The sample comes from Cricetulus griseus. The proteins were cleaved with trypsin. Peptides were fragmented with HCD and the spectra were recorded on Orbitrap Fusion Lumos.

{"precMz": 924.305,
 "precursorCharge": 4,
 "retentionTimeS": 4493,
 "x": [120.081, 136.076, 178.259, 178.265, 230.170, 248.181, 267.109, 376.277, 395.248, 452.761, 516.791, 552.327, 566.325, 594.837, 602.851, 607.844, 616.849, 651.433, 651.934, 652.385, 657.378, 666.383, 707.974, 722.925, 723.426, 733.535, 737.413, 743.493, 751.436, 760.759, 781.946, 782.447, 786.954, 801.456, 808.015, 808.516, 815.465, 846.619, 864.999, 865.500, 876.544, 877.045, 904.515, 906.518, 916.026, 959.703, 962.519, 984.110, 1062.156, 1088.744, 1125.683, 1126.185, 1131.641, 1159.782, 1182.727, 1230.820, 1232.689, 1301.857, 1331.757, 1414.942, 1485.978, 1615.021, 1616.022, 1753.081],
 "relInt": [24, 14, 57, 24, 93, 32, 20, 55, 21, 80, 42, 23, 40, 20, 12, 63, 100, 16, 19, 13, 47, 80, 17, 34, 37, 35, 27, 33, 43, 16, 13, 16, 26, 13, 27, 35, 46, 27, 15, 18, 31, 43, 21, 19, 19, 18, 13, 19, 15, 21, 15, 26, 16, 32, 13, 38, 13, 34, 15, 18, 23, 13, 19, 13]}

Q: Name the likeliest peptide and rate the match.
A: (+229.16)-SK(+229.16)DDQVTVIGAGVTLHEALAAAELLK(+229.16)K(+229.16)
Match confidence: 0.99

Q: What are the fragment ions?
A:
* 230.17 = tag ion
* 267.11 = HE internal
* 376.28 = y(1)
* 395.25 = b(3)^2
* 452.76 = b(4)^2
* 516.79 = b(5)^2
* 566.33 = b(6)^2
* 607.84 = b(7)-H2O^2
* 616.85 = b(7)^2
* 651.43 = y(8)^2
* 651.93 = y(8)^2+i
* 657.38 = b(8)-H2O^2
* 666.38 = b(8)^2
* 707.97 = y(9)^2
* 722.93 = b(9)^2
* 723.43 = b(9)^2+i
* 733.54 = y(2)
* 743.49 = y(10)^2
* 751.44 = b(10)^2
* 760.76 = b(18)^3
* 786.95 = b(11)^2
* 808.02 = y(11)^2
* 808.52 = y(11)^2+i
* 815.47 = b(12)^2
* 846.62 = y(3)
* 865.00 = b(13)^2
* 865.50 = b(13)^2+i
* 876.54 = y(12)^2
* 877.05 = y(12)^2+i
* 904.52 = b(4)
* 906.52 = b(14)-H2O^2
* 959.70 = y(4)
* 1088.74 = y(5)
* 1125.68 = y(18)^2
* 1126.19 = y(18)^2+i
* 1131.64 = b(6)
* 1159.78 = y(6)
* 1230.82 = y(7)
* 1232.69 = b(7)
* 1301.86 = y(8)
* 1331.76 = b(8)
* 1414.94 = y(9)
* 1485.98 = y(10)
* 1615.02 = y(11)
* 1616.02 = y(11)+i

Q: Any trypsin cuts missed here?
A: 2, located after K2 and K26.

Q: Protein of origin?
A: Transketolase (Tkt, G3GUU5), residues 498 to 524.

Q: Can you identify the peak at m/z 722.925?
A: The peak at m/z 722.925 comes from b(9)^2, that is, the first 9 residues (SKDDQVTVI), charge 2+.

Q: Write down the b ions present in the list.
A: b3, b4, b5, b6, b7, b8, b9, b10, b11, b12, b13 and b18.